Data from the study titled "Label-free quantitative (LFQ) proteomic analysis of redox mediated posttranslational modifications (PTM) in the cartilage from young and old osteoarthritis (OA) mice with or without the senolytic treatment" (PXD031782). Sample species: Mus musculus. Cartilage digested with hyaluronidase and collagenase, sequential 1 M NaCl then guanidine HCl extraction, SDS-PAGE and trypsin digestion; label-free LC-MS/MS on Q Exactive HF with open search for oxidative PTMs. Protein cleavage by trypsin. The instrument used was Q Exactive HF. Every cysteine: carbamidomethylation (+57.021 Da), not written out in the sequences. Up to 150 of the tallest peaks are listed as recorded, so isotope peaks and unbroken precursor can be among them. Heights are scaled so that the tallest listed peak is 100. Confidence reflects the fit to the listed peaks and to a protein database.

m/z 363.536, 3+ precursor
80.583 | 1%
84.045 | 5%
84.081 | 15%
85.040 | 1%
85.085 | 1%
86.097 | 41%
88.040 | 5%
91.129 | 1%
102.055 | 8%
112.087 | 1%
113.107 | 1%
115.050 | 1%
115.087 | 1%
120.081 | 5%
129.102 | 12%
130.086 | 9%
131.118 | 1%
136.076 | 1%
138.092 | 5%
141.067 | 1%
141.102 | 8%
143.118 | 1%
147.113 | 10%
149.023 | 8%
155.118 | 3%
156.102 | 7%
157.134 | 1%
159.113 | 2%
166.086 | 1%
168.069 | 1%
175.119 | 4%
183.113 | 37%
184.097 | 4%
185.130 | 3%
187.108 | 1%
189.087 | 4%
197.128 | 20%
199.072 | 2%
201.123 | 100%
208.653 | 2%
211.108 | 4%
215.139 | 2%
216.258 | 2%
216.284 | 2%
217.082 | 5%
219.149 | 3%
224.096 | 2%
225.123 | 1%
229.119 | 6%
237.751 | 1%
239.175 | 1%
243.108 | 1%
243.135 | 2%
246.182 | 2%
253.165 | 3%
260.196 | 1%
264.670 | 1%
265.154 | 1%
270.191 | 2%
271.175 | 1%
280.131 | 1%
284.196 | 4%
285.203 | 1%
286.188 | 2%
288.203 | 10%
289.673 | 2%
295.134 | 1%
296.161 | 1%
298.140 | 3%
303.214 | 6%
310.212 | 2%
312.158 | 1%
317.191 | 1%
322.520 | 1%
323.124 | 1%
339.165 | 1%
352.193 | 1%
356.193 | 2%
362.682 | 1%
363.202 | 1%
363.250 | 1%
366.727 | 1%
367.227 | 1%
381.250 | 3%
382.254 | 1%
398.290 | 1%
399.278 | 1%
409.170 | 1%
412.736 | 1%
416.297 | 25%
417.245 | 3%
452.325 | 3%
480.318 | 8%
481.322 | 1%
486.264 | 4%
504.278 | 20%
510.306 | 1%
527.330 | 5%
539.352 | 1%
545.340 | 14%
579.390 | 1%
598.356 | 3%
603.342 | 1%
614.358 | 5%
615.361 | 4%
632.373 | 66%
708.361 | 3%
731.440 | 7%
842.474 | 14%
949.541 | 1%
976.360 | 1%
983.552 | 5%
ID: DLEVSEIRK
How sure: 0.99
Molecular formula: C46H81N13O17
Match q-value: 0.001
From protein: Titin (Ttn, A2ASS6)
Residues: 19104-19112
Taxon: Mus musculus
Observed mass: 1087.586 Da
Peak annotations: 147.113 is y1, 303.214 is y2, 416.297 is y3, 208.653 is y3++, 545.340 is y4, 632.373 is y5, 731.440 is y6, 229.119 is b2, 129.102 is y1-H2O, 130.086 is y1-NH3, 285.203 is y2-H2O, 286.188 is y2-NH3, 398.290 is y3-H2O, 527.330 is y4-H2O, 614.358 is y5-H2O, 842.474 is y7-H2O, 211.108 is b2-H2O, 88.040 is a1, 201.123 is a2, 159.113 is int(VS-CO), 187.108 is int(VS), 189.087 is int(SE-CO), 199.072 is int(SE-H2O), 215.139 is int(LE-CO), 217.082 is int(SE), 225.123 is int(LE-H2O), 243.135 is int(LE), 270.191 is int(IR), 486.264 is int(SEIR), 84.045 is E-H2O immonium, 84.081 is K-NH3 immonium, 86.097 is L/I immonium, 102.055 is E immonium, 112.087 is R-NH3 immonium, 85.085 is K-NH3 immonium isotope, 615.361 is y5-H2O isotope